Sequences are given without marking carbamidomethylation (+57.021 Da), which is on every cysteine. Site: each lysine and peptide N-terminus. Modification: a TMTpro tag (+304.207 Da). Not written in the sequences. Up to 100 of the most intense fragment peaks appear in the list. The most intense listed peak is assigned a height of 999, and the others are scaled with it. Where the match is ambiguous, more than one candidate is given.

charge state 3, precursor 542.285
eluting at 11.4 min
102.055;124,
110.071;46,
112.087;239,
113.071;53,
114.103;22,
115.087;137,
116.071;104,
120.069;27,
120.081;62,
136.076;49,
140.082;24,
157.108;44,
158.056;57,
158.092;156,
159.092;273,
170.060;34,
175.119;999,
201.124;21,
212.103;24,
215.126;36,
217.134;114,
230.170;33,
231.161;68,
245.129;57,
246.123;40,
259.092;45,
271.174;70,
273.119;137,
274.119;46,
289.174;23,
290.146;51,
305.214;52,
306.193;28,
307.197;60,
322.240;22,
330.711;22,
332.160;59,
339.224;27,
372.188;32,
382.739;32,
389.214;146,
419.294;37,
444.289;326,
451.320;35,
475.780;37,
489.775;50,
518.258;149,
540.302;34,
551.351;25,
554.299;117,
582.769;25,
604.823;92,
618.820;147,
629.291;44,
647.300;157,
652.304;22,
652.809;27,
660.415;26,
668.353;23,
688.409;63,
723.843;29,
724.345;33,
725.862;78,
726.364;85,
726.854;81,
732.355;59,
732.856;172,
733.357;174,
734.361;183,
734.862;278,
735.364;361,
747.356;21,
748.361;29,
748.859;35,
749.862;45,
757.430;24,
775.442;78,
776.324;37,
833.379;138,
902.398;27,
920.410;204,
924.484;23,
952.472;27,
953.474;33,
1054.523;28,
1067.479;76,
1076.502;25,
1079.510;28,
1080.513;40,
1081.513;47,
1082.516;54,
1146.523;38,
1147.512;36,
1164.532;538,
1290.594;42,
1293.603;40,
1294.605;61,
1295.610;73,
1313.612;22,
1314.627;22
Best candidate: RPFSWEEVDR, 0.99
PTMs: only the fixed ones
Theoretical neutral mass: 1623.8330 Da
Matched intensity: 58%
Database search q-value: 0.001
Protein match: Bromodomain-containing protein 1 (Brd1, G5E8P1)
Position in protein: 693-702
Organism: Mus musculus
What each peak is:
175.119  y1
290.146  y2
389.214  y3
518.258  y4
647.300  y5
833.379  y6
920.410  y7
1067.479  y8
1164.532  y9
582.769  y9 2+
231.161  b1 2+
489.775  b5 2+
554.299  b6 2+
618.820  b7 2+
668.353  b8 2+
725.862  b9 2+
157.108  y1-H2O
158.092  y1-NH3
273.119  y2-NH3
372.188  y3-NH3
629.291  y5-H2O
902.398  y7-H2O
1146.523  y9-H2O
1147.512  y9-NH3
271.174  b2-NH3 2+
688.409  b3-NH3
775.442  b4-NH3
217.134  PF-CO internal
245.129  PF internal
246.123  SW-CO internal
259.092  EE internal
274.119  SW internal
332.160  PFS internal
776.324  PFSWEE internal
102.055  imm(E)
112.087  imm(R-NH3)
120.081  imm(F)
159.092  imm(W)
305.214  intact tag
726.364  b9 2+ isotope

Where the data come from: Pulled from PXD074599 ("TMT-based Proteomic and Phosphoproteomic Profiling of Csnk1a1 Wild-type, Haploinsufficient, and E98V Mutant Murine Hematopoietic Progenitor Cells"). Biological source: Mus musculus. The sample: material: hematopoietic progenitor cells; extract: total proteome; mixed genotypes: Csnk1a1 wild type, heterozygous floxed, haploinsufficient, E98V mutant; fraction: 28. Cleavage enzyme: trypsin. Run on Orbitrap Exploris 480, fragmented with HCD.